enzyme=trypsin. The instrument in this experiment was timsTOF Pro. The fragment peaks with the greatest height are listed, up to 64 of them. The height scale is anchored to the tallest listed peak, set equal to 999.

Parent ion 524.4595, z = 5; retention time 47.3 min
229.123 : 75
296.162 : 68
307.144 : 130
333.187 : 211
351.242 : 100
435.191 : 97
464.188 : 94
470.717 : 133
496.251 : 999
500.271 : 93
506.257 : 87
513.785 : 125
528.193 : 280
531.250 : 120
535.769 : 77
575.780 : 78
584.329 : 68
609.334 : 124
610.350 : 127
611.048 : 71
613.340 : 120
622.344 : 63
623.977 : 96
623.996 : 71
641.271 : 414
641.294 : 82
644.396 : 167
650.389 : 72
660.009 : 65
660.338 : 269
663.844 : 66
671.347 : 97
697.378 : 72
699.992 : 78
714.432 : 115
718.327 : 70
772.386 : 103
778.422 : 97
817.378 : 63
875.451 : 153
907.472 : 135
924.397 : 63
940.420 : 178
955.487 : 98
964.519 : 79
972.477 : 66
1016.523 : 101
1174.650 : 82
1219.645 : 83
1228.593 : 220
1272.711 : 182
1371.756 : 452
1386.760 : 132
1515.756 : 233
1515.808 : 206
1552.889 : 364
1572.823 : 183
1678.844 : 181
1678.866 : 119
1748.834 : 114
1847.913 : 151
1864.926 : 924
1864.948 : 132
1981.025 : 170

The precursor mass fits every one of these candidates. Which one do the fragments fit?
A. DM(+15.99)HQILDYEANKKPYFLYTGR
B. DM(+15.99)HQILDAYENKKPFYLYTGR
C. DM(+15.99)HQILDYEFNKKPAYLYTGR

B

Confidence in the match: 0.99
Fragment assignments:
- 333.187: y3
- 496.251: y4
- 609.334: y5
- 772.386: y6
- 1016.523: y8
- 1272.711: y10
- 1386.760: y11
- 1515.808: y12
- 1678.866: y13
- 875.451: y14(2+)
- 1864.926: y15
- 660.009: y16(3+)
- 528.193: b4
- 641.271: b5
- 435.191: b7(2+)
- 940.420: b8
- 470.717: b8(2+)
- 296.162: y5-18(2+)
- 1847.913: y15-17
- 464.188: b4-64